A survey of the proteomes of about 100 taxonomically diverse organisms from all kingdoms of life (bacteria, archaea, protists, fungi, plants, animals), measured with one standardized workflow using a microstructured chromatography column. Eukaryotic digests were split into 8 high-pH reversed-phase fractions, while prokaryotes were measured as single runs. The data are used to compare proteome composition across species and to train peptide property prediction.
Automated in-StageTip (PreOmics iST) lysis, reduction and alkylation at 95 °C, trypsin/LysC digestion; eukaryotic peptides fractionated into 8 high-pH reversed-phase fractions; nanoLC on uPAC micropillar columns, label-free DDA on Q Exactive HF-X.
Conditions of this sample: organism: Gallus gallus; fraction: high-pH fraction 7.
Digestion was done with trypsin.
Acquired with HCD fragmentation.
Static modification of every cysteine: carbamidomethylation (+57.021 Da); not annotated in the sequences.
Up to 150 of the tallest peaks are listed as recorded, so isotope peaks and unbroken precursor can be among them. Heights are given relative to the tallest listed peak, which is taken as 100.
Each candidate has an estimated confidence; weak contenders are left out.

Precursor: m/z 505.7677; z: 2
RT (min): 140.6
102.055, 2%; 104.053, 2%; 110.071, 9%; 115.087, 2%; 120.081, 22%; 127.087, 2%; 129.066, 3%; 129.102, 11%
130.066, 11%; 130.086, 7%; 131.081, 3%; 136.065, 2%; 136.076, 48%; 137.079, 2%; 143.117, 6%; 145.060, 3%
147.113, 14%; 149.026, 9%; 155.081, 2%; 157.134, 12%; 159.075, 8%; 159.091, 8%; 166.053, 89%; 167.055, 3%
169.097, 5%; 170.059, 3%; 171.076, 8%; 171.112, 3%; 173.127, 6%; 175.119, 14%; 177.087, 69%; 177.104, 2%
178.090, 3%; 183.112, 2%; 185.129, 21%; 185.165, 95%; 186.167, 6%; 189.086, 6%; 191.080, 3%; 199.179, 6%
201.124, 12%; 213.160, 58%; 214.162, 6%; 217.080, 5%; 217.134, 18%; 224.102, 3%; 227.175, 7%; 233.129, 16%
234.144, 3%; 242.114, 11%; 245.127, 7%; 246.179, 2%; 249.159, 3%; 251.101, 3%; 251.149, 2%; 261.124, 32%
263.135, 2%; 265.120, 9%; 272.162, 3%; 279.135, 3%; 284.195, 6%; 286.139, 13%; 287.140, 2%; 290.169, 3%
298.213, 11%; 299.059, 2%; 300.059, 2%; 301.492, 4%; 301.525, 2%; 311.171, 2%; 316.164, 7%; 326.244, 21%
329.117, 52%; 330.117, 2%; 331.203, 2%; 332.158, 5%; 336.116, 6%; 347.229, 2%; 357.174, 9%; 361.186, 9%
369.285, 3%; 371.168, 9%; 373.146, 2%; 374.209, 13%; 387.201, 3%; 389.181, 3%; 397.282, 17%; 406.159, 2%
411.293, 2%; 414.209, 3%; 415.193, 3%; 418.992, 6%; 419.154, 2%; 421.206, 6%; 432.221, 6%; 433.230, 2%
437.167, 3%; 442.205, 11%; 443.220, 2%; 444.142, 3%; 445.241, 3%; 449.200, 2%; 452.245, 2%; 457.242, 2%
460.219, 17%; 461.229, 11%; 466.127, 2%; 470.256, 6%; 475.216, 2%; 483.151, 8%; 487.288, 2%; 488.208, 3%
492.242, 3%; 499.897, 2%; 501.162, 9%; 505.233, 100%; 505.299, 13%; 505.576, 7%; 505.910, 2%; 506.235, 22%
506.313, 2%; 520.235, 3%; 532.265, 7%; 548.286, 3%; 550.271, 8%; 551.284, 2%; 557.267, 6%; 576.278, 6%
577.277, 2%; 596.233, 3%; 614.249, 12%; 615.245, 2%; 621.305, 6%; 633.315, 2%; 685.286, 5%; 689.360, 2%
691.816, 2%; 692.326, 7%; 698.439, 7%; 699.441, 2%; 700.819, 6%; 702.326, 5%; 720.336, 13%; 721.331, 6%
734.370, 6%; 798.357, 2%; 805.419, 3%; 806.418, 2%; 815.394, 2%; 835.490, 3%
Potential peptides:
  VILALGDYM[Oxidation] (65%)
  VLLALGDYM[Oxidation] (25%)
Observed mass: 1009.521 Da
Fragment ions, assuming the first: 102.055 y1-CH4SO, 104.053 imm M, 136.076 imm Y, 137.079 imm Y 13C, 166.053 y1, 167.055 y1 13C, 185.165 a2, 186.167 a2 13C, 213.160 b2, 214.162 b2 13C, 265.120 y2-CH4SO, 286.139 internal LGD, 287.140 internal LGD 13C, 298.213 internal ILA, 326.244 b3, 329.117 y2, 336.116 internal GDY, 357.174 internal ALGD, 369.285 a4, 397.282 b4, 437.167 y4-CH4SO, 444.142 y3, 449.200 internal LGDY, 483.151 y4-H2O, 501.162 y4, 596.233 y5-H2O, 614.249 y5, 685.286 y6, 734.370 y7-CH4SO